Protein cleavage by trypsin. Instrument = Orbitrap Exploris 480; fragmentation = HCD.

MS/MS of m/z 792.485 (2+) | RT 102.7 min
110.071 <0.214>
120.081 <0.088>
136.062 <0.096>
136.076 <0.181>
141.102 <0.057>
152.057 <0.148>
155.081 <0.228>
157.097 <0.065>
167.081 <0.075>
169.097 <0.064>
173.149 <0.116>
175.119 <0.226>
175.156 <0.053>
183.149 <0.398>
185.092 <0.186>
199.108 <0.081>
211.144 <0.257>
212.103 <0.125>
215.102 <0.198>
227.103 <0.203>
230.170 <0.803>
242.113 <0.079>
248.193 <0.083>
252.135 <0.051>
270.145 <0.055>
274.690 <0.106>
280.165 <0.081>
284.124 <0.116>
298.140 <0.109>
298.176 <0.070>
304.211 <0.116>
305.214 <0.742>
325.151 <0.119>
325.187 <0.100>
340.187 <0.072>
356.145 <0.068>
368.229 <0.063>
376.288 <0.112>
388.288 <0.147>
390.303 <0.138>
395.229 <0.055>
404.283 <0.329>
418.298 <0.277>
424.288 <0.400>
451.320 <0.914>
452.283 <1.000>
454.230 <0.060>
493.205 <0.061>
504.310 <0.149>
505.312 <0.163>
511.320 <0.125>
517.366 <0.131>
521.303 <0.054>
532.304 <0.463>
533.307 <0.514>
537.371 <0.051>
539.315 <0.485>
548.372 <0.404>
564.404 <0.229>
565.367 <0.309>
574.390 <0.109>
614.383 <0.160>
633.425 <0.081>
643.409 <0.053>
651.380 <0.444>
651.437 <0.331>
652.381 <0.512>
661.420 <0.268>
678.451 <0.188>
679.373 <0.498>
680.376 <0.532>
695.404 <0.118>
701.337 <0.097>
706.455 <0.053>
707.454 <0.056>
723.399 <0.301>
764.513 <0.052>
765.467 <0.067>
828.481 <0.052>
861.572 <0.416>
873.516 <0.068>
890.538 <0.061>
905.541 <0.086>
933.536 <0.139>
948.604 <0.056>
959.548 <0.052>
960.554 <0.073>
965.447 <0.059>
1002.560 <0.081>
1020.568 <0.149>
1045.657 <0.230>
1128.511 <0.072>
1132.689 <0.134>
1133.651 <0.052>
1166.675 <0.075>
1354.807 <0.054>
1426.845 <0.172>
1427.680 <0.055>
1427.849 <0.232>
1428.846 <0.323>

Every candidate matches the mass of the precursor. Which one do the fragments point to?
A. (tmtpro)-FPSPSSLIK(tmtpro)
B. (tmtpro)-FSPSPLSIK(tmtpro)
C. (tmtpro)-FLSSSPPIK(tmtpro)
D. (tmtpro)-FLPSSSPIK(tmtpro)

B ((tmtpro)-FSPSPLSIK(tmtpro)). Matched b and y ions: 8 for A, 14 for B, 7 for C and 7 for D.

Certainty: 99%
Ions assigned: 120.081 -> imm F, 280.165 -> internal SPL-H2O, 298.176 -> internal SPL, 305.214 -> intact tag, 395.229 -> internal PSPL, 424.288 -> a1, 451.320 -> y1, 452.283 -> b1, 511.320 -> a2, 521.303 -> b2-H2O, 539.315 -> b2, 564.404 -> y2, 633.425 -> y3-H2O, 651.437 -> y3, 695.404 -> a4, 723.399 -> b4, 764.513 -> y4, 861.572 -> y5, 905.541 -> a6, 933.536 -> b6, 948.604 -> y6, 1002.560 -> b7-H2O, 1020.568 -> b7, 1045.657 -> y7, 1132.689 -> y8, 1133.651 -> b8